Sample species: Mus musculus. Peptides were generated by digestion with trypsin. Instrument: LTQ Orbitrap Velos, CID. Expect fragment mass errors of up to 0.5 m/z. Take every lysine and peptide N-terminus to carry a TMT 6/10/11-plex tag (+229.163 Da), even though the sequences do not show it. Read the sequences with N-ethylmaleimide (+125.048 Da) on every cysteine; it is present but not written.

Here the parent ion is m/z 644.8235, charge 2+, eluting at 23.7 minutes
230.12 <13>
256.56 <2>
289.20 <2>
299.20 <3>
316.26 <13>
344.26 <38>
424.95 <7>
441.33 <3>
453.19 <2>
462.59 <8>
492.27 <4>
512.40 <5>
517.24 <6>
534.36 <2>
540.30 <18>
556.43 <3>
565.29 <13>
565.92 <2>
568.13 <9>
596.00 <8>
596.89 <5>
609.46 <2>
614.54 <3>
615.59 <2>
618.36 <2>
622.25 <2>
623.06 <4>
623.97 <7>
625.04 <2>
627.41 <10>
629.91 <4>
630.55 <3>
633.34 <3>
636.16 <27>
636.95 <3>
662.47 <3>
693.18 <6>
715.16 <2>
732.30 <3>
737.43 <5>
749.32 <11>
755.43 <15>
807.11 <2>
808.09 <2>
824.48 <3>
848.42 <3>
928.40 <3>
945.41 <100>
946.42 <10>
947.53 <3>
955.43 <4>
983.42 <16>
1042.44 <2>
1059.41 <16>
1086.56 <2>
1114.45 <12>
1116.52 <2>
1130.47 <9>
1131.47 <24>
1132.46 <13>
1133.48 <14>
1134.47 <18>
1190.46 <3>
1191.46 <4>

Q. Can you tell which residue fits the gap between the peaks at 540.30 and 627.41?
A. The gap amounts to 87.11; the matching residue is serine (S) at residue mass 87.03.

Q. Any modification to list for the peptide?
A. The answer is no.

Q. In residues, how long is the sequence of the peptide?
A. It contains 8 residues.

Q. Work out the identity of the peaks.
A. 289.20 = y2-NH3 | 316.26 = a1 | 344.26 = b1 | 441.33 = b2 | 512.40 = a3 | 517.24 = y3-NH3 | 534.36 = y3 | 540.30 = b3 | 609.46 = b4-H2O | 627.41 = b4 | 732.30 = y5-NH3 | 737.43 = b5-H2O | 749.32 = y5 | 755.43 = b5 | 848.42 = y6 | 928.40 = y7-NH3 | 945.41 = y7 | 946.42 = y7+i | 955.43 = a6 | 983.42 = b6 | 1086.56 = a7 | 1114.45 = b7

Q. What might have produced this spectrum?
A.
  NPVSQCMR | 0.99

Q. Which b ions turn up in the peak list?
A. b1, b2, b3, b4, b5, b6 and b7.

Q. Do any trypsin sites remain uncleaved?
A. No.

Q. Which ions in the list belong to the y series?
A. y3, y5, y6 and y7.